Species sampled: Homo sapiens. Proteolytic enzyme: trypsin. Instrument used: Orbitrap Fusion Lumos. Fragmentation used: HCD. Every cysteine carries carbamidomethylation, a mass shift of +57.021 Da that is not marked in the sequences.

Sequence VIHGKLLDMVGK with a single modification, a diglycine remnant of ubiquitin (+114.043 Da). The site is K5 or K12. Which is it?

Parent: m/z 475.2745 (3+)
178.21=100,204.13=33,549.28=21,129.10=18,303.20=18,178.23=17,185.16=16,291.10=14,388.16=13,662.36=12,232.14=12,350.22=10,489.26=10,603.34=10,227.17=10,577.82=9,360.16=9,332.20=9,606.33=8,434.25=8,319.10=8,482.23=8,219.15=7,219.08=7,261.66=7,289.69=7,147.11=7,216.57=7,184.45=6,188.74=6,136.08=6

Supporting ion data: y2 at 204.13, y3 at 303.20 and y5 at 549.28. Fit: K5, not K12. The site is K5: VIHGK[GG]LLDMVGK.

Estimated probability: 99%
Assigned peaks: 129.10 is y1-H2O, 147.11 is y1, 185.16 is a2, 204.13 is y2, 303.20 is y3, 332.20 is b3-H2O, 350.22 is b3, 434.25 is y4, 549.28 is y5, 606.33 is y10++, 662.36 is y6